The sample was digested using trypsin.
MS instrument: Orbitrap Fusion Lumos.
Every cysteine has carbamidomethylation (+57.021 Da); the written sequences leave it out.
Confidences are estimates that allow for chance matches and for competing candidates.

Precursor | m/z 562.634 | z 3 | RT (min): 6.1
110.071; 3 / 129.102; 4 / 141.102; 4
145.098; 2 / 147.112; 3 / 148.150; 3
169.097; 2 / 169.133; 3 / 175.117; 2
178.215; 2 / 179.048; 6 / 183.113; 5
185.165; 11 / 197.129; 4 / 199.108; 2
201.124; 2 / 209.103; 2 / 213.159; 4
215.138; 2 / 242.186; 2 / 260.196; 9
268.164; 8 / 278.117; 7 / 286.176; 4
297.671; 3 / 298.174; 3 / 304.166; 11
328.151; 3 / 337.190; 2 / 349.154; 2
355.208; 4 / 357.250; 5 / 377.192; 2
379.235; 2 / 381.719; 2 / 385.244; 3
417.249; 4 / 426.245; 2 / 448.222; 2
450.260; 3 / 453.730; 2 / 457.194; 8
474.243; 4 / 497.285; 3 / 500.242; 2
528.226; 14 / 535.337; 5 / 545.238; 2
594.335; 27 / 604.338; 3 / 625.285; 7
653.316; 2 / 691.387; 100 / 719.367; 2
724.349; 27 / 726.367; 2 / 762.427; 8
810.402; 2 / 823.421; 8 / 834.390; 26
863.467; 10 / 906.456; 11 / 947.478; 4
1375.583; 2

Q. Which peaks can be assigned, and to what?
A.
- y1, 147.112
- y3, 355.208
- y4, 426.245
- y5, 497.285
- y6, 594.335
- y6^2+, 297.671
- y7, 691.387
- y8, 762.427
- y8^2+, 381.719
- y9, 863.467
- b2, 169.097
- b5, 528.226
- b6, 625.285
- b7, 724.349
- b8, 823.421
- y1-H2O, 129.102
- y2-NH3, 201.124
- b9-H2O, 906.456
- a2, 141.102
- PV-CO internal, 169.133
- PV internal, 197.129
- PT internal, 199.108
- AH internal, 209.103
- PTE internal, 328.151
- PAAH internal, 377.192
- PTEE internal, 457.194
- PPAAH internal, 474.243
- PTEEPV internal, 653.316
- immonium H, 110.071

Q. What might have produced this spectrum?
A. APTEEPVVTAPPAAHAK, secure

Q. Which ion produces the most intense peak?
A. The signal at m/z 691.387 corresponds to y7, namely the last 7 residues (PPAAHAK), charge 1+.

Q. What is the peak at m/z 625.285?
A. For m/z 625.285, the assignment is b6: the first 6 residues (APTEEP), charge 1+.

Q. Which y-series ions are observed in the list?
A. y1, y3, y4, y5, y6, y7, y8 and y9.

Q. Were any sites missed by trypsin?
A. Zero.